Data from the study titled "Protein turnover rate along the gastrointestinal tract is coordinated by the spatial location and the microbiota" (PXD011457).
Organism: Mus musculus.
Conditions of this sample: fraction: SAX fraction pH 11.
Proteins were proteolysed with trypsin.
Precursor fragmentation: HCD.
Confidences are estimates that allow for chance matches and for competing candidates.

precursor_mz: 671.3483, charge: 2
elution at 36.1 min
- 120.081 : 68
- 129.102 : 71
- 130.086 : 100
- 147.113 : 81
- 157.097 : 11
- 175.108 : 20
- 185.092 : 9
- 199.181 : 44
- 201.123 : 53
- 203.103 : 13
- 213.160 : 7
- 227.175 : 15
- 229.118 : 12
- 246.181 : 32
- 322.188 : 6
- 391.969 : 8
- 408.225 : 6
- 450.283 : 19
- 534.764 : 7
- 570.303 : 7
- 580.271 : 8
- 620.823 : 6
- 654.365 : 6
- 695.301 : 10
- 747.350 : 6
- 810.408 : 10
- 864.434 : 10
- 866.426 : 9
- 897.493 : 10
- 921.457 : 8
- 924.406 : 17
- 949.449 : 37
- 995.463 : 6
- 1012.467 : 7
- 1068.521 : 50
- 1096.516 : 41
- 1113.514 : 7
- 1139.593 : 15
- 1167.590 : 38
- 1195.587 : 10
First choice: TTNQSRGFGFVK (prob. 98%)
Molecular formula: C59H92N18O18
Monoisotopic mass: 1340.6837 Da
Precursor mass error: -1.2 ppm
Share of listed intensity explained: 69%
Backbone bonds with an ion: 7 of 11
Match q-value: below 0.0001
From protein: DAZ-associated protein 1 (Dazap1, Q9JII5)
Precursor neutral mass: 1340.682 Da
Order taken from the database: N3-Q4, S5-R6, G7-G9
Peaks accounted for: 120.08 (Imm-F), 129.10 (y1-H2O), 130.09 (y1-NH3), 147.11 (y1), 175.11 (a2), 185.09 (b2-H2O), 203.10 (b2), 246.18 (y2), 570.30 (y10(2+)), 620.82 (y11(2+)), 654.37 (y6), 897.49 (y8), 921.46 (a9), 949.45 (b9), 1068.52 (a10), 1096.52 (b10), 1139.59 (y10), 1167.59 (a11), 1195.59 (b11)